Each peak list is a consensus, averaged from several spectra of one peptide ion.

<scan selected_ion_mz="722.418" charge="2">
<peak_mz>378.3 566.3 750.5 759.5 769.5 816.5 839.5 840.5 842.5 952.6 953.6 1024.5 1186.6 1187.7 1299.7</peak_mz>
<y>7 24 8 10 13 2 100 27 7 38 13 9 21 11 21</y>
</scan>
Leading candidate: [+144.1021]-LYAIATTSTSK[+144.1021]
Confidence in the match: 99%
PTMs: an iTRAQ 4-plex tag on the N-terminus and an iTRAQ 4-plex tag on K11
Elemental formula: C59[13C]6H110N14[15N]2O20
Theoretical neutral mass: 1442.8224 Da
Matched intensity: 83%
Bonds covered: 5 of 10
Order not shown by the fragments: Y2-A3, A5-T7, S8-T9, S10-K11
What each peak is: 378.3 = y2, 566.3 = y4, 839.5 = y7, 952.6 = y8, 1186.6 = y10, 750.5 = y6-18, 759.5 = b6-18, 840.5 = y7 M+1, 953.6 = y8 M+1, 1187.7 = y10 M+1

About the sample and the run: The sample under study is from Arabidopsis thaliana. The method of fragmentation was CID. Fragment tolerance: 0.5 m/z.